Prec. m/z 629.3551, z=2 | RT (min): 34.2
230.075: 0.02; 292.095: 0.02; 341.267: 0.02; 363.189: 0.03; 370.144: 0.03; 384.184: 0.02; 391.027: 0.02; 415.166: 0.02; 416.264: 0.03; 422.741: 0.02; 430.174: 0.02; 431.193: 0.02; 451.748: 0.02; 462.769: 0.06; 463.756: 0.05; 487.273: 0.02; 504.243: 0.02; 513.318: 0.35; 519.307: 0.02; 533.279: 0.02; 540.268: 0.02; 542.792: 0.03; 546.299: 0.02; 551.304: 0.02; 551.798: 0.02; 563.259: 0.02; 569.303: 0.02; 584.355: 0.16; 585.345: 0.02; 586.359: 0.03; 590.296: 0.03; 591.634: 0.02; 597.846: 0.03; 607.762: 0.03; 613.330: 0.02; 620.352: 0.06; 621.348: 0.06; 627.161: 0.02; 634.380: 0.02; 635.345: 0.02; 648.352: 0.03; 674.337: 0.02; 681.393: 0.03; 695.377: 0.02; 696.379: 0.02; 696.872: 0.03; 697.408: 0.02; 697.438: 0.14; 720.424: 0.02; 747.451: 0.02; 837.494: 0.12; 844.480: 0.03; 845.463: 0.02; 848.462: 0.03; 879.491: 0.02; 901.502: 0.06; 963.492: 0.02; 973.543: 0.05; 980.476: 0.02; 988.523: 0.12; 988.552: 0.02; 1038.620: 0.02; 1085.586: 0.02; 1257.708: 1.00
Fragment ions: 416.264 y3 | 513.318 y4 | 584.355 y5 | 697.438 y6 | 844.480 y7 | 422.741 y7++ | 901.502 y8 | 988.523 y9 | 837.494 y8-CH4SO | 542.792 y10-NH3++ | 681.393 b8-CH4SO | 620.352 p-H2O++ | 1257.708 p
Ranked matches:
  GVLSGM(ox)LAPIQR, confident, 99%
Formula: C54H96N16O16S
Intensity explained: 64%
Protein match: Translation initiation factor IF-2 (infB, Q9AC25)
Taxon: Caulobacter vibrioides
Precursor neutral mass: 1256.696 Da
Stretches of unproven order: G1-L3, I10-R12

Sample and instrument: Species: Caulobacter vibrioides NA1000. Experimental condition: strain: NA1000; material: whole cells. Proteins were digested with trypsin. Data were collected on timsTOF Pro.